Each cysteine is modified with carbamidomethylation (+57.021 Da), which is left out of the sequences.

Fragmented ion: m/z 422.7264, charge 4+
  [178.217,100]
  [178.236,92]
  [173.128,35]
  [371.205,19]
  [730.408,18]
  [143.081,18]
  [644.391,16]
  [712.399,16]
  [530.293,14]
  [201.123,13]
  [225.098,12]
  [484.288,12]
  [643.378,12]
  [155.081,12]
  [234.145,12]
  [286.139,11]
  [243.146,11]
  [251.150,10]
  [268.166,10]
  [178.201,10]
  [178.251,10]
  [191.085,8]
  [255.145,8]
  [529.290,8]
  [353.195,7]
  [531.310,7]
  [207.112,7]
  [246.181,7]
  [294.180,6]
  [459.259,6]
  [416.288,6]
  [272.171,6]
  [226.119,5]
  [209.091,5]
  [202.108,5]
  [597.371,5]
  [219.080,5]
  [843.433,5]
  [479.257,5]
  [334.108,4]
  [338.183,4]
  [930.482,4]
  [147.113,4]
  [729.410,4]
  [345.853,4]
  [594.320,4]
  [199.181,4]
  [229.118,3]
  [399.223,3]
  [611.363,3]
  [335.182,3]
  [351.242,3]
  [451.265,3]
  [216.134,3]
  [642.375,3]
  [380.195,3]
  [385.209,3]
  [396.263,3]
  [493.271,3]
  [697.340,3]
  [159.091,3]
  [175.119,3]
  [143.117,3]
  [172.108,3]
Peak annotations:
147.11: y1
216.13: y2-H2O
234.15: y2
353.20: y3-H2O
371.21: y3
484.29: y4
594.32: b6-NH3
597.37: y5
712.40: y6
843.43: y7
930.48: y8
Candidate: TNKPGIFSMDILHSK (confidence 0.90)
Modified residues: none | Mass error: +0.1 ppm | Matched intensity: 14% | Observed mass: 1686.876 Da

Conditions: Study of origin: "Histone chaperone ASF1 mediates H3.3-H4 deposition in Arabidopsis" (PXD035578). In terms of species, the sample is from Arabidopsis thaliana. The enzyme used for digestion was trypsin. The spectra were recorded with HCD fragmentation.